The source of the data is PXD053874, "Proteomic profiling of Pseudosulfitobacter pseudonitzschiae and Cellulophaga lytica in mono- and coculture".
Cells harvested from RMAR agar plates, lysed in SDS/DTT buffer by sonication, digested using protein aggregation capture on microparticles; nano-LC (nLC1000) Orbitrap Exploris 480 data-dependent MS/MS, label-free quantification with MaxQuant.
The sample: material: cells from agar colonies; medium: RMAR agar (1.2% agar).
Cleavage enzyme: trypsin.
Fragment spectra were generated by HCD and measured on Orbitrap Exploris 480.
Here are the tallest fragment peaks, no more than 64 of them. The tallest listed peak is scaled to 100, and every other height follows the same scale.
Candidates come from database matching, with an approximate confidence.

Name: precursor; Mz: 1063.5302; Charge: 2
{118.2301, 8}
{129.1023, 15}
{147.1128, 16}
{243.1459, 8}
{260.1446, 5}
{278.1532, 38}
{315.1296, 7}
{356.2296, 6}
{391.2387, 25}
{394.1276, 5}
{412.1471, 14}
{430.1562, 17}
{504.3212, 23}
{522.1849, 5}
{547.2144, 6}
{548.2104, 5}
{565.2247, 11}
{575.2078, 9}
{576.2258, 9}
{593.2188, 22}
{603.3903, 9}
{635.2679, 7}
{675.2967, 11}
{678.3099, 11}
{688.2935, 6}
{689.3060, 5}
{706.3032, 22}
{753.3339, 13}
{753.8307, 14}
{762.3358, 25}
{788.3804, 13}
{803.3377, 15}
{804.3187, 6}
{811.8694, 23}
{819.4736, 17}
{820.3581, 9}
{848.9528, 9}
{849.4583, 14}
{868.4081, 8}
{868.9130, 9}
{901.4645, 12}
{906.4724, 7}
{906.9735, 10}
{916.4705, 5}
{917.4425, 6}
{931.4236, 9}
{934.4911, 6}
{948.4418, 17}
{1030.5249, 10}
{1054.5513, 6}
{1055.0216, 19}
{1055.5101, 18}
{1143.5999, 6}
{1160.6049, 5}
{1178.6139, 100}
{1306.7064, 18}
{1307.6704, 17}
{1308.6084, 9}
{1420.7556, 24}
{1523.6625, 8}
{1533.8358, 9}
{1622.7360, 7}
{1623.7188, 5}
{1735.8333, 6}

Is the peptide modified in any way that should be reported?
Nope.

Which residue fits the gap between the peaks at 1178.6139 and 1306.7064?
Measured gap 128.0925 versus residue mass 128.0950: a match to lysine (K).

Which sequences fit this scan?
AGADDYLNKPFDSEVLLMK
Confidence in the match: 99%

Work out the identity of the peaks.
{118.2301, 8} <unknown>
{129.1023, 15} <y_1-H2O>
{147.1128, 16} <y_1>
{243.1459, 8} <int. NK>
{260.1446, 5} <y_2-H2O>
{278.1532, 38} <y_2>
{315.1296, 7} <b_4>
{356.2296, 6} <int. LNK>
{391.2387, 25} <y_3>
{394.1276, 5} <int. DDY>
{412.1471, 14} <b_5-H2O>
{430.1562, 17} <b_5>
{504.3212, 23} <y_4>
{522.1849, 5} <unknown>
{547.2144, 6} <unknown>
{548.2104, 5} <unknown>
{565.2247, 11} <a_6>
{575.2078, 9} <b_6-H2O>
{576.2258, 9} <int. PFDSE>
{593.2188, 22} <b_6>
{603.3903, 9} <y_5>
{635.2679, 7} <unknown>
{675.2967, 11} <int. PFDSEV>
{678.3099, 11} <a_7>
{688.2935, 6} <b_7-H2O>
{689.3060, 5} <b_13-NH3 2+>
{706.3032, 22} <b_7>
{753.3339, 13} <b_14-H2O 2+>
{753.8307, 14} <b_14-H2O 2+ iso1>
{762.3358, 25} <b_14 2+>
{788.3804, 13} <unknown>
{803.3377, 15} <unknown>
{804.3187, 6} <unknown>
{811.8694, 23} <b_15 2+>
{819.4736, 17} <unknown>
{820.3581, 9} <unknown>
{848.9528, 9} <y_14 2+>
{849.4583, 14} <y_14 2+ iso1>
{868.4081, 8} <b_16 2+>
{868.9130, 9} <b_16 2+ iso1>
{901.4645, 12} <unknown>
{906.4724, 7} <y_15 2+>
{906.9735, 10} <y_15 2+ iso1>
{916.4705, 5} <unknown>
{917.4425, 6} <unknown>
{931.4236, 9} <b_9-NH3>
{934.4911, 6} <y_8>
{948.4418, 17} <b_9>
{1030.5249, 10} <unknown>
{1054.5513, 6} <unknown>
{1055.0216, 19} <p-NH3 2+>
{1055.5101, 18} <unknown>
{1143.5999, 6} <unknown>
{1160.6049, 5} <y_10-H2O>
{1178.6139, 100} <y_10>
{1306.7064, 18} <y_11>
{1307.6704, 17} <unknown>
{1308.6084, 9} <unknown>
{1420.7556, 24} <y_12>
{1523.6625, 8} <b_14>
{1533.8358, 9} <y_13>
{1622.7360, 7} <b_15>
{1623.7188, 5} <unknown>
{1735.8333, 6} <unknown>

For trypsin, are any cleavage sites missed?
No, none.

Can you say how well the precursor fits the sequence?
The theoretical m/z is 1063.5274, which gives an error of +2.7 ppm.

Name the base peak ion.
At m/z 1178.6139 the ion is y_10, which denotes the last 10 residues (PFDSEVLLMK), charge 1+.